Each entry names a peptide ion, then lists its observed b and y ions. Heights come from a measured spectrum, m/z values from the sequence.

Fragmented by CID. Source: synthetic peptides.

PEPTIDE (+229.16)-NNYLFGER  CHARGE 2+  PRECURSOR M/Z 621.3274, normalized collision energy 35
175.119, 6.0 y1
304.162, 2.0 y2
344.213, 36.0 b1
361.183, 12.0 y3
458.256, 40.0 b2
508.251, 18.0 y4
734.403, 100.0 b4
784.399, 20.0 y6
881.472, 76.0 b5
898.442, 26.0 y7
938.493, 26.0 b6
1067.536, 85.0 b7

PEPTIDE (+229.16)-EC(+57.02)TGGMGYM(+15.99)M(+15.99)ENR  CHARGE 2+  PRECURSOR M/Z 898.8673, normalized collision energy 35
289.162, 50.0 y2
359.213, 59.1 b1
418.204, 4.5 y3
519.243, 40.9 b2
565.240, 9.1 y4
620.291, 45.5 b3
677.313, 36.4 b4
712.275, 9.1 y5
734.334, 40.9 b5
865.375, 100.0 b6
875.339, 13.6 y6
922.396, 40.9 b7
932.360, 22.7 y7
1063.401, 9.1 y8
1085.459, 81.8 b8
1120.422, 13.6 y9
1177.443, 22.7 y10
1232.495, 31.8 b9
1278.491, 13.6 y11
1379.530, 9.1 b10
1438.522, 27.3 y12
1508.573, 36.4 b11
1622.616, 13.6 b12

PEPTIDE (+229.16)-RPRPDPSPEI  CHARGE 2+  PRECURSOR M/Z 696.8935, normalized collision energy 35
358.197, 35.0 y3
386.271, 5.0 b1
426.256, 73.0 b5 2+
445.229, 3.0 y4
483.324, 3.0 b2
518.298, 2.0 b7 2+
542.282, 63.0 y5
566.825, 3.0 b8 2+
631.346, 30.0 b9 2+
639.425, 7.0 b3
657.309, 3.0 y6
754.362, 6.0 y7
851.505, 100.0 b5
1007.516, 5.0 y9

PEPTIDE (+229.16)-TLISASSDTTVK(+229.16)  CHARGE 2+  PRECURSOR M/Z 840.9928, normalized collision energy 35
331.218, 23.0 b1
376.276, 52.0 y1
444.302, 55.0 b2
475.344, 17.0 y2
557.386, 68.0 b3
576.392, 15.0 y3
644.418, 34.0 b4
677.440, 100.0 y4
715.455, 28.0 b5
792.466, 14.0 y5
802.487, 23.0 b6
879.498, 26.0 y6
889.519, 8.0 b7
966.531, 45.0 y7
1004.546, 87.0 b8
1037.568, 29.0 y8
1105.594, 10.0 b9
1124.600, 94.0 y9
1206.641, 13.0 b10
1237.684, 38.0 y10
1305.710, 18.0 b11
1350.768, 21.0 y11

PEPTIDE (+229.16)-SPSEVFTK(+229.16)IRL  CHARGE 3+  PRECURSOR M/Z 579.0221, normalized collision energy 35
288.203, 4.0 y2
317.202, 21.2 b1
379.776, 2.0 y4 2+
401.287, 4.0 y3
430.300, 7.1 y5 2+
501.287, 6.1 b3
503.834, 7.1 y6 2+
553.368, 85.8 y7 2+
617.890, 4.0 y8 2+
630.330, 77.8 b4
661.406, 4.0 y9 2+
667.890, 48.5 b8 2+
709.932, 100.0 y10 2+
724.432, 22.2 b9 2+
729.398, 31.3 b5
758.545, 3.0 y4
859.593, 6.1 y5
876.466, 6.1 b6
977.514, 1.0 b7
1006.661, 6.1 y6
1105.729, 2.0 y7

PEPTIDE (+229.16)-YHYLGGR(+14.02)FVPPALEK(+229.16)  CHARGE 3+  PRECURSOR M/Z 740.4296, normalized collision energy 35
345.223, 1.0 y4 2+
347.182, 2.0 b3 2+
376.276, 24.0 y1
393.234, 27.0 b1
403.724, 2.0 b4 2+
432.234, 2.0 b5 2+
442.276, 58.0 y6 2+
460.745, 3.0 b6 2+
505.318, 17.0 y2
530.292, 28.0 b2
545.803, 15.0 b7 2+
618.402, 22.0 y3
619.338, 22.0 b8 2+
650.403, 3.0 y9 2+
668.872, 31.0 b9 2+
678.914, 5.0 y10 2+
689.440, 22.0 y4
693.356, 13.0 b3
707.424, 20.0 y11 2+
717.398, 9.0 b10 2+
763.966, 16.0 y12 2+
765.925, 3.0 b11 2+
786.492, 30.0 y5
801.443, 11.0 b12 2+
806.440, 12.0 b4
845.498, 45.0 y13 2+
857.985, 6.0 b13 2+
863.461, 7.0 b5
883.545, 100.0 y6
914.028, 82.0 y14 2+
920.483, 7.0 b6
922.506, 30.0 b14 2+
982.613, 10.0 y7
1129.682, 8.0 y8
1237.668, 1.0 b8
1336.736, 22.0 b9

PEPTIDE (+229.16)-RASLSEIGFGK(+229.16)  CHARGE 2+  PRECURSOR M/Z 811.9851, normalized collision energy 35
372.732, 15.0 b5 2+
376.276, 44.0 y1
386.271, 27.0 b1
433.297, 42.0 y2
440.260, 8.0 y6 2+
457.308, 11.0 b2
483.777, 1.0 y7 2+
522.306, 2.0 b8 2+
544.340, 8.0 b3
580.366, 21.0 y3
583.835, 1.0 y9 2+
595.840, 5.0 b9 2+
619.353, 8.0 y10 2+
624.351, 7.0 b10 2+
637.387, 74.0 y4
657.424, 11.0 b4
744.457, 15.0 b5
750.471, 100.0 y5
873.499, 91.0 b6
879.514, 10.0 y6
966.546, 25.0 y7
986.583, 31.0 b7
1043.605, 11.0 b8
1079.630, 19.0 y8
1166.662, 20.0 y9
1190.673, 21.0 b9
1237.699, 58.0 y10
1247.695, 34.0 b10

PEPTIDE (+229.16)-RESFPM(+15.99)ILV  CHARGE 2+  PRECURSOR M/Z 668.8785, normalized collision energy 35
497.255, 18.2 b6 2+
553.797, 54.5 b7 2+
588.343, 9.1 y5
602.346, 4.5 b3
610.339, 100.0 b8 2+
749.414, 13.6 b4

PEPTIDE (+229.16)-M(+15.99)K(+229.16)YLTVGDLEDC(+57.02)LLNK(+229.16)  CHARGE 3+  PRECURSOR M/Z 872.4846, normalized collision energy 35
376.276, 28.6 y1
377.206, 4.8 b1
490.319, 61.9 y2
505.809, 9.5 b4 2+
556.333, 23.8 b5 2+
603.403, 71.4 y3
605.867, 28.6 b6 2+
634.378, 9.5 b7 2+
691.891, 100.0 b8 2+
716.487, 42.8 y4
734.464, 4.8 b2
748.433, 38.1 b9 2+
812.955, 33.3 b10 2+
859.963, 14.3 y13 2+
876.517, 19.0 y5
950.483, 42.8 b12 2+
991.544, 28.6 y6
1007.026, 71.4 b13 2+
1063.568, 66.7 b14 2+
1111.659, 14.3 b5
1120.587, 57.1 y7
1210.727, 4.8 b6
1233.671, 33.3 y8
1267.748, 4.8 b7
1348.698, 4.8 y9
1405.719, 19.0 y10

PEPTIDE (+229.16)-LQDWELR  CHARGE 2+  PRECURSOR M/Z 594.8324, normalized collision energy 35
175.119, 6.0 y1
288.203, 29.0 y2
343.254, 13.0 b1
417.246, 1.0 y3
471.313, 11.0 b2
603.325, 100.0 y4
718.352, 5.0 y5
772.419, 13.0 b4
846.410, 11.0 y6
901.462, 56.0 b5
1014.546, 20.0 b6

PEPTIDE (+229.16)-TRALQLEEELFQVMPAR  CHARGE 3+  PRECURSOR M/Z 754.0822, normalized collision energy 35
244.163, 2.5 b2 2+
287.163, 1.3 y5 2+
331.218, 2.5 b1
336.224, 2.5 b4 2+
343.209, 19.0 y3
400.253, 6.3 b5 2+
456.795, 13.9 b6 2+
474.249, 19.0 y4
481.268, 2.5 y8 2+
487.319, 5.1 b2
521.316, 25.3 b7 2+
545.789, 3.8 y9 2+
558.356, 3.8 b3
573.318, 27.9 y5
585.838, 36.7 b8 2+
610.311, 8.9 y10 2+
650.359, 100.0 b9 2+
671.440, 8.9 b4
674.832, 6.3 y11 2+
701.376, 46.8 y6
706.901, 73.4 b10 2+
731.374, 19.0 y12 2+
780.435, 32.9 b11 2+
795.403, 3.8 y13 2+
799.499, 7.6 b5
844.464, 69.6 b12 2+
848.445, 48.1 y7
851.945, 3.8 y14 2+
887.464, 8.9 y15 2+
893.999, 40.5 b13 2+
912.583, 5.1 b6
959.519, 24.0 b14 2+
961.529, 20.3 y8
965.514, 6.3 y16 2+
1008.045, 7.6 b15 2+
1041.625, 10.1 b7
1043.564, 21.5 b16 2+
1090.571, 12.7 y9
1170.668, 3.8 b8
1219.614, 7.6 y10
1299.711, 6.3 b9
1348.657, 5.1 y11
1412.795, 3.8 b10
1559.863, 2.5 b11

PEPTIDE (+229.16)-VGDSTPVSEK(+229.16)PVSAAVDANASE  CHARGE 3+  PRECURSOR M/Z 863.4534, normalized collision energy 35
306.130, 1.4 y3
329.239, 1.4 b1
420.173, 4.3 y4
491.210, 1.4 y5
501.287, 2.9 b3
588.319, 4.3 b4
606.237, 13.0 y6
689.367, 8.7 b5
705.305, 5.8 y7
729.914, 44.9 b10 2+
744.399, 2.9 y13 2+
776.342, 8.7 y8
778.440, 1.4 b11 2+
808.920, 21.7 y14 2+
827.974, 31.9 b12 2+
847.379, 4.3 y9
852.436, 11.6 y15 2+
871.490, 2.9 b13 2+
885.488, 5.8 b7
907.009, 26.1 b14 2+
934.411, 7.2 y10
942.528, 26.1 b15 2+
950.497, 15.9 y17 2+
972.520, 1.4 b8
992.062, 100.0 b16 2+
1001.021, 1.4 y18 2+
1049.575, 21.7 b17 2+
1085.094, 56.5 b18 2+
1101.562, 1.4 b9
1102.050, 1.4 y20 2+
1130.532, 24.6 y12
1142.115, 29.0 b19 2+
1177.634, 27.5 b20 2+